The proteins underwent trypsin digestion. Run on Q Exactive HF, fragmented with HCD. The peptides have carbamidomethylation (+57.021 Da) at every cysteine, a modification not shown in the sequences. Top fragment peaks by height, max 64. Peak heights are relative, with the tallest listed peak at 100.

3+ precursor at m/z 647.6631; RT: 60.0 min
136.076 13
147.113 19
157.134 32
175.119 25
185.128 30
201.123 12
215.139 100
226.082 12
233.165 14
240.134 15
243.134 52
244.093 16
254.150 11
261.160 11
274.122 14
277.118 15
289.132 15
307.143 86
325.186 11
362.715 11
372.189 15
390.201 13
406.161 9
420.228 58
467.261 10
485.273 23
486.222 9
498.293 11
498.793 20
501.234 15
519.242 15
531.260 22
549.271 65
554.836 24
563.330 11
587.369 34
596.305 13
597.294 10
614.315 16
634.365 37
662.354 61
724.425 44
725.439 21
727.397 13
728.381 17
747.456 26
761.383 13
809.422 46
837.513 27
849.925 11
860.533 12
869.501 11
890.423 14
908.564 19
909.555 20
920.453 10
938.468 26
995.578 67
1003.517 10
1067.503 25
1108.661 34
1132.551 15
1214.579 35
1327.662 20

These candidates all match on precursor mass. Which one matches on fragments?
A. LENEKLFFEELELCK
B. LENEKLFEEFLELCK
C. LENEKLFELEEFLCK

B

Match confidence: 99%
Matched peaks: a2 (215.14), y2 (307.14), y4 (549.27), y5 (662.35), y3 (420.23), b2 (243.13), y6 (809.42), y9 (1214.58), y7 (938.47), y8 (1067.50), int(NEKL) (485.27), y4-H2O (531.26), y10 (1327.66), y1 (147.11), y11++ (728.38), b5 (614.32), int(EN) (244.09), int(FE) (277.12), y2-H2O (289.13), int(ENEK) (501.23), int(LFEE) (519.24), b9 (1132.55), int(NEK) (372.19), int(LC) (274.12), int(LF-CO) (233.17), b6 (727.40), b12++ (761.38), b5-H2O (596.31), int(LFE) (390.20), int(EN-H2O) (226.08), y13++ (849.93), int(LF) (261.16), b5-NH3 (597.29), y7-H2O (920.45), b8 (1003.52), b4 (486.22), int(FEE) (406.16)